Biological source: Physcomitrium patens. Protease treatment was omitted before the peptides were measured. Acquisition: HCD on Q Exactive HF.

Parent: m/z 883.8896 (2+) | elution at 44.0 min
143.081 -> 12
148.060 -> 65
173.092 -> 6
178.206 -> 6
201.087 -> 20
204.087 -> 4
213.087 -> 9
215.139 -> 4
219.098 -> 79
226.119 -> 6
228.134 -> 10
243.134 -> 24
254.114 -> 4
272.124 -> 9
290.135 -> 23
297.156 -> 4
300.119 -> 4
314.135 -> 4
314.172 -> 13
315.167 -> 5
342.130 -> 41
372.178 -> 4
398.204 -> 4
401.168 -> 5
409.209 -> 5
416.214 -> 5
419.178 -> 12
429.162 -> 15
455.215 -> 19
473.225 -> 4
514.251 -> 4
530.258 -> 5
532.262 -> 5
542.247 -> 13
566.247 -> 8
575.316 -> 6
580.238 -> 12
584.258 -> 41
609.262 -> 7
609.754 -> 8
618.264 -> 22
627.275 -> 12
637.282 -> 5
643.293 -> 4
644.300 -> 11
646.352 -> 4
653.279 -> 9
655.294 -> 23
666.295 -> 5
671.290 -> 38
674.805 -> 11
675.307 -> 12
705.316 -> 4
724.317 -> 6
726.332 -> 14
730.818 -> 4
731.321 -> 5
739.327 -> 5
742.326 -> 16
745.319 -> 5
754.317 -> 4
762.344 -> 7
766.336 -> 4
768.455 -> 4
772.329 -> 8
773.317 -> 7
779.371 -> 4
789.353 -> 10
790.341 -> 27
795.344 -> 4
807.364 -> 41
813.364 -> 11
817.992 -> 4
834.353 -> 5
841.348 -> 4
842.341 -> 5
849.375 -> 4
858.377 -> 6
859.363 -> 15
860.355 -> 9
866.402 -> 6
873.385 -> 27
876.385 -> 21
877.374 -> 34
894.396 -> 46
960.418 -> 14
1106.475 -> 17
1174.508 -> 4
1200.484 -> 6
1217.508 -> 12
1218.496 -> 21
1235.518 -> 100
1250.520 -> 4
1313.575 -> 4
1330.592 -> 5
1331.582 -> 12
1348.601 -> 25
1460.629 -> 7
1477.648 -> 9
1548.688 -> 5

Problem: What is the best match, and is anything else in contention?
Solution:
- AGVSTNNYSPDELEAAE (0.99)

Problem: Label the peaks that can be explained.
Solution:
143.08 → internal AA
148.06 → y1
201.09 → y2-H2O
213.09 → internal PD
215.14 → internal EL-CO
219.10 → y2
228.13 → b3
243.13 → internal EL
272.12 → y3-H2O
290.14 → y3
297.16 → b4-H2O
300.12 → internal SPD
314.17 → internal LEA
315.17 → b4
342.13 → internal PDE
372.18 → internal ELE
398.20 → b5-H2O
401.17 → y4-H2O
416.21 → b5
419.18 → y4
429.16 → internal SPDE
455.22 → internal PDEL
514.25 → y5-H2O
530.26 → b6
532.26 → y5
584.26 → internal PDELE
627.28 → b7-NH3
643.29 → y6-H2O
644.30 → b7
655.29 → internal PDELEA
779.37 → a8
789.35 → b8-H2O
790.34 → b8-NH3
807.36 → b8
866.40 → a9
873.39 → y8
876.39 → b9-H2O
877.37 → b9-NH3
894.40 → b9
960.42 → y9
1106.48 → b11
1217.51 → b12-H2O
1218.50 → b12-NH3
1235.52 → b12
1330.59 → b13-H2O
1331.58 → b13-NH3
1348.60 → b13
1460.63 → b14-NH3
1477.65 → b14
1548.69 → b15

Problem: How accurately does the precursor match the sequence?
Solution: The error is +0.2 ppm relative to the theoretical m/z of 883.8894.

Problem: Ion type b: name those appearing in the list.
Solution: b3, b4, b5, b6, b7, b8, b9, b11, b12, b13, b14 and b15.